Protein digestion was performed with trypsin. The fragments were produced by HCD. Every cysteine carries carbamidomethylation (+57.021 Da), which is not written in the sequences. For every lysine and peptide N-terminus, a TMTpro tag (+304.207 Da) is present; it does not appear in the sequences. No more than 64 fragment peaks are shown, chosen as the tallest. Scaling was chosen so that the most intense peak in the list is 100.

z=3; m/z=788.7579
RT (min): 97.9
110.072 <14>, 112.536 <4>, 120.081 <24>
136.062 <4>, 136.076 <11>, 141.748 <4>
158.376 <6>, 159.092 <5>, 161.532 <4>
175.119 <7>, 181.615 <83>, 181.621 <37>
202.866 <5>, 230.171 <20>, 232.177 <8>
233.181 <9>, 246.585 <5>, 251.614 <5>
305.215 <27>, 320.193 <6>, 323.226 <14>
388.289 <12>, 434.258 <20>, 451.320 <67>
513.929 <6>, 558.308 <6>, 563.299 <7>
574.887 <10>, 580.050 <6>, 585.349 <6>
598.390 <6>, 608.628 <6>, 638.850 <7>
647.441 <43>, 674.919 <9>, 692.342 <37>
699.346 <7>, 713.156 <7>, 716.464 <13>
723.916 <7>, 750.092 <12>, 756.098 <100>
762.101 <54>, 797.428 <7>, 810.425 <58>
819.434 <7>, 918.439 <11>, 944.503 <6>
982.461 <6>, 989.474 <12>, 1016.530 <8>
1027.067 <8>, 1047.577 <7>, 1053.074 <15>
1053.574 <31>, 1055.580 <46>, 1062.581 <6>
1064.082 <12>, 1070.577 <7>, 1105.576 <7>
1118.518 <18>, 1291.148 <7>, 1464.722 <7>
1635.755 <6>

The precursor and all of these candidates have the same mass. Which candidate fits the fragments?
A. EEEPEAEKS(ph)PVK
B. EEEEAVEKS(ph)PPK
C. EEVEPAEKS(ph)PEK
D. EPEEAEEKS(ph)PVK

Best fit: A
Compare the matched b and y ions: 9 for A, 4 for B, 4 for C and 5 for D.

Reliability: high
Peak labels:
intact tag	305.22
b1	434.26
y1	451.32
y9(3+)	558.31
b2	563.30
y5-98(2+)	574.89
y3	647.44
b3	692.34
y4-98	716.46
y7(2+)	723.92
precursor-98(3+)	756.10
b9-98(2+)	810.43
b5	918.44
b6	989.47
b7	1118.52